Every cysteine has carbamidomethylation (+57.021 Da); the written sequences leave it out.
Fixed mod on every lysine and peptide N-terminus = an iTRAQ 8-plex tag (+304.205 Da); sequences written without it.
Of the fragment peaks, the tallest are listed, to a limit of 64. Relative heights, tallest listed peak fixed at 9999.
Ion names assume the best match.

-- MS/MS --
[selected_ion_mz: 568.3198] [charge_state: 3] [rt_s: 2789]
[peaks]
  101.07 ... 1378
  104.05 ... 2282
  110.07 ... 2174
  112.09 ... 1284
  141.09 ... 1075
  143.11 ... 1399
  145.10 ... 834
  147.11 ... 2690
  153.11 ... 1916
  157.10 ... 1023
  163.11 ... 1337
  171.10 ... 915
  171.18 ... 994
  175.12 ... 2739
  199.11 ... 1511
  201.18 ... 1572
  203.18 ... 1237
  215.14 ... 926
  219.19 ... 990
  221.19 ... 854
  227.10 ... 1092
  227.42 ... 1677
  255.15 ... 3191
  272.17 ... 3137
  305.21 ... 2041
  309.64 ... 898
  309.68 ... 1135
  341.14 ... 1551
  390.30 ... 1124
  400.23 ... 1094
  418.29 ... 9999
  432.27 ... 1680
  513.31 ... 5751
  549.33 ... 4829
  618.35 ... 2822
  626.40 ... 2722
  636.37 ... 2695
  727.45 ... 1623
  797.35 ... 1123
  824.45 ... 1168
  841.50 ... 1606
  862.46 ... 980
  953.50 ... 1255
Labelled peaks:
  101.07 imm(Q)
  104.05 imm(M)
  112.09 imm(R-NH3)
  175.12 y(1)
  199.11 internal PE-CO
  215.14 internal TL
  227.10 internal PE
  255.15 y(2)-NH3
  272.17 y(2)
  341.14 internal PEN
  390.30 a(1)
  400.23 y(3)
  418.29 b(1)
  513.31 y(4)
  549.33 b(2)
  618.35 b(3)-H2O
  626.40 y(5)
  636.37 b(3)
  727.45 y(6)
  824.45 y(7)-NH3
  841.50 y(7)
  862.46 b(5)
  953.50 y(8)-NH3
Potential peptides:
  LMSPENTLLQPR (confidence 0.99)
Share of listed intensity explained: 67%; Backbone bonds with an ion: 10 of 11; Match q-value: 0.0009; Protein: DEP domain containing MTOR interacting protein (DEPTOR, A0A452FVY1); Organism: Capra hircus; Observed mass: 1701.938 Da; Stretches of unproven order: P4-E5

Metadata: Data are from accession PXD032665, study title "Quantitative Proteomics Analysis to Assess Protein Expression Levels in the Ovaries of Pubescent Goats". Origin (species): Capra hircus. Sample conditions: strain: Anhui white goat; material: ovary; itraq mix: prepubertal and pubertal ovaries. Proteolysis: trypsin. The mass spectrometer used for acquisition was Q Exactive HF.